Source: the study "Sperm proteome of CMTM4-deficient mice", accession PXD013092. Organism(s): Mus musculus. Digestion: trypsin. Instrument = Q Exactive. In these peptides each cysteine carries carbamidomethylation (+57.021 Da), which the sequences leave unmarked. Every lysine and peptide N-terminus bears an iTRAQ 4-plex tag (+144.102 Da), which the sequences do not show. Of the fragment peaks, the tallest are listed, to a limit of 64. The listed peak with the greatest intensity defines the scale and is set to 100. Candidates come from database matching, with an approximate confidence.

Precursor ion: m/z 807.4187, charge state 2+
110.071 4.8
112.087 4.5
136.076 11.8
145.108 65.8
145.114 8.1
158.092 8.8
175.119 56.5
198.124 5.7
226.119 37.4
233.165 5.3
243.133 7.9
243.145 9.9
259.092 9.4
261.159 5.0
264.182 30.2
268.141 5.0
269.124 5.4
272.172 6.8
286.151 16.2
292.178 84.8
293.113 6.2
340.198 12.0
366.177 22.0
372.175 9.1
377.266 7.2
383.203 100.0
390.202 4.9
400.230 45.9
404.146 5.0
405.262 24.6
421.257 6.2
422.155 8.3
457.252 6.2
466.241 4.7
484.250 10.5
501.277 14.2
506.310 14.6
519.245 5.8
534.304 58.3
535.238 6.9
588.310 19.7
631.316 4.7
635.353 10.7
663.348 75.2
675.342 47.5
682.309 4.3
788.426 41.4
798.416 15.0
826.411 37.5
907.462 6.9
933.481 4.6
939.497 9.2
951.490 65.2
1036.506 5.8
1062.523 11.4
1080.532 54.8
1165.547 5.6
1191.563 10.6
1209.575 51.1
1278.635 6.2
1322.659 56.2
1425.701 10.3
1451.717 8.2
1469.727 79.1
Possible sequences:
1. FLEEYLSSTPQR (almost certain, 99%)
Modified residues: only the fixed ones | Chemical formula: C70[13C]3H112N17[15N]O23 | Calculated mass: 1612.8219 Da | Mass error: +0.6 ppm | Share of listed intensity explained: 83% | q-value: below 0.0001 | Protein match: Dolichyl-diphosphooligosaccharide--protein glycosyltransferase subunit DAD1 (Dad1, P61804) | Position in protein: 12-23 | Taxon: Mus musculus | Precursor neutral mass: 1612.823 Da | Order not shown by the fragments: P10-Q11
Ions assigned:
175.119  y1
400.230  y3
501.277  y4
588.310  y5
675.342  y6
788.426  y7
951.490  y8
1080.532  y9
1209.575  y10
1322.659  y11
292.178  b1
405.262  b2
534.304  b3
663.348  b4
826.411  b5
939.497  b6
158.092  y1-NH3
286.151  y2-NH3
383.203  y3-NH3
484.250  y4-NH3
933.481  y8-H2O
1062.523  y9-H2O
1191.563  y10-H2O
264.182  a1
377.266  a2
506.310  a3
635.353  a4
798.416  prec-H2O++
198.124  internal PQ-CO
226.119  internal PQ
243.133  internal LE
259.092  internal EE
293.113  internal EY
372.175  internal LEE
404.146  internal EEY-H2O
422.155  internal EEY
535.238  internal LEEY
112.087  immonium R-NH3
136.076  immonium Y
145.108  tag ion